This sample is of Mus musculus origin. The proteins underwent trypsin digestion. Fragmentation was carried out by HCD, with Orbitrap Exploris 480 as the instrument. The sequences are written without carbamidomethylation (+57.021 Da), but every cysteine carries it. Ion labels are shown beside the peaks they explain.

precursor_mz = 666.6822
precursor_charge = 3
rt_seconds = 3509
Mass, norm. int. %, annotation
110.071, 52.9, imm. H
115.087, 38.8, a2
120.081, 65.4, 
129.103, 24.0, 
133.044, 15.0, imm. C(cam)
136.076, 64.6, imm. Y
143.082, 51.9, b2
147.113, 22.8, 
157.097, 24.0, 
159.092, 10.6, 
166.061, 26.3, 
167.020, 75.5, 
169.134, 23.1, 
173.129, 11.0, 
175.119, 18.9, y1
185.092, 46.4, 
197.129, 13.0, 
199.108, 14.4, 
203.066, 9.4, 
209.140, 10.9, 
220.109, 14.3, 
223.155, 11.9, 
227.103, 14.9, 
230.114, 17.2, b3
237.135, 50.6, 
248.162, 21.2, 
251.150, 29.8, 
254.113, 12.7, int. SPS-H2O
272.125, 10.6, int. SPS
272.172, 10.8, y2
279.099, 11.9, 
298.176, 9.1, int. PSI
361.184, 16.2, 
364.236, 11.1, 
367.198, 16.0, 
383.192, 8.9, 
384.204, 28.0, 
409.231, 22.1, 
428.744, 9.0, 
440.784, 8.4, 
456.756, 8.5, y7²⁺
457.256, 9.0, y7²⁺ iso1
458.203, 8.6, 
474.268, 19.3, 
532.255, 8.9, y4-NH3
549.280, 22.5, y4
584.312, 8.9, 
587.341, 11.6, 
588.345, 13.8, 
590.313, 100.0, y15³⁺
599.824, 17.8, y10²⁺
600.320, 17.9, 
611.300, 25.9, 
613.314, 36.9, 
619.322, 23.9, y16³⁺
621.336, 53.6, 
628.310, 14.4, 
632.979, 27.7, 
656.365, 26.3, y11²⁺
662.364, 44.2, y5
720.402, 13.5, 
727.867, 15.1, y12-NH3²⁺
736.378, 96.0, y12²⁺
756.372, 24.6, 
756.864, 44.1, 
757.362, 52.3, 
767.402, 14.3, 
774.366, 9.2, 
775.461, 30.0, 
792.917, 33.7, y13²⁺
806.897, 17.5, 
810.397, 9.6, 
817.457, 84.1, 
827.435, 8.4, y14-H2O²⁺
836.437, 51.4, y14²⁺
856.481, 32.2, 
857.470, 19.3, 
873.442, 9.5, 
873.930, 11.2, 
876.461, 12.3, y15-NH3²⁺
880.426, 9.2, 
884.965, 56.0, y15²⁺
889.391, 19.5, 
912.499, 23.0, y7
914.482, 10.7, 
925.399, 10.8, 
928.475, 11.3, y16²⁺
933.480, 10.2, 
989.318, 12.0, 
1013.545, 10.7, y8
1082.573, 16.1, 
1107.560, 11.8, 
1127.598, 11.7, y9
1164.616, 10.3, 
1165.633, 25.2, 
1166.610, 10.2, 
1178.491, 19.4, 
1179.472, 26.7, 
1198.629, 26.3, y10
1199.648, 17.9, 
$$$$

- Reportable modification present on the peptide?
  No modification to report.

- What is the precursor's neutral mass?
  M = (m/z − 1.00728) × 3 = 1997.025 Da.

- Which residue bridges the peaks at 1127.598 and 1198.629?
  The peaks are 71.031 apart, matching alanine (A) with residue mass 71.037.

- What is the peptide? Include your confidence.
  1) AASPSICIANTHLLYNPR (prob. 0.99)
Probably co-isolated: HLLSCYDSSDPVFLGER (3+), giving 251.150 -> b2, 361.184 -> y3, 364.236 -> b3, 474.268 -> y4, 611.300 -> b5, 621.336 -> y5, 720.402 -> y6, 774.366 -> b6, 817.457 -> y7, 889.391 -> b7